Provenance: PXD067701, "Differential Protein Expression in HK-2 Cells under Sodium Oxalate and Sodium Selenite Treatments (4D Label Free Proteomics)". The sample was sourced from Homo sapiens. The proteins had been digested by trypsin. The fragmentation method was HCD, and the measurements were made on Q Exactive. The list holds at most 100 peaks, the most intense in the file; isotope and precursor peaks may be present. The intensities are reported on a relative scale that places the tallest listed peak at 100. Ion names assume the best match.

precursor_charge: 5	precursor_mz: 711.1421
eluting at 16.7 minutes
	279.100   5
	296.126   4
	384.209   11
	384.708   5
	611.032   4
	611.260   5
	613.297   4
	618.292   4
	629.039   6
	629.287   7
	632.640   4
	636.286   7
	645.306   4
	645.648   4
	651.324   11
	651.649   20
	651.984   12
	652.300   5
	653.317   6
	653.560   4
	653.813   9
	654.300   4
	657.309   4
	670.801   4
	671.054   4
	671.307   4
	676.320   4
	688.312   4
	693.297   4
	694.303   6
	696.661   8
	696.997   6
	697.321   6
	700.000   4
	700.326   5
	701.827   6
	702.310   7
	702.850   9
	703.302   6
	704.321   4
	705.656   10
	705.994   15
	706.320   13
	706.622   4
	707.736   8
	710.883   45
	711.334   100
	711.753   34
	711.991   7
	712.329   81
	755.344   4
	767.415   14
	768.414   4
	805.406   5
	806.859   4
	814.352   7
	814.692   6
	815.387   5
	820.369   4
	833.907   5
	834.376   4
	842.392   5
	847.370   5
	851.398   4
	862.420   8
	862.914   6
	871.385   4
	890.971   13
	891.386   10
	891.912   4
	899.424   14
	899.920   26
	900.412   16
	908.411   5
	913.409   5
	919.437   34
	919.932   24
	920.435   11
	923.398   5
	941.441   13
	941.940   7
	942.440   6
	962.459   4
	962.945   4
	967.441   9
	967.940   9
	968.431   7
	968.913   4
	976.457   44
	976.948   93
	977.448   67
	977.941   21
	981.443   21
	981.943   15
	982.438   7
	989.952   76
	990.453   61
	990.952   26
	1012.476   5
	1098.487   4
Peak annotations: y7+ (767.415); y7++ (384.209); b14++ (653.813); p-NH3^5 (707.736); b25+++ (814.352); b25+++ iso1 (814.692); b15++ (697.321); y6-NH3+ (653.317); b9+ (815.387); b26+++ (847.370); y7++ iso1 (384.708); y7+ iso1 (768.414); b15-H2O++ (688.312); b20-NH3++ (968.913); b12+ (1098.487); b13++ (618.292); b17++ (820.369); b7+ (657.309)
Top hit: KGPASDTASPEGHASDMEGQGHVHGVASSPSHDLAK
Confidence in the match: fairly high
Next best: -
Modifications: none
Elemental formula: C146H227N47O55S
Theoretical neutral mass: 3550.6131 Da
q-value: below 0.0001
Species: Homo sapiens
Measured neutral mass: 3550.674 Da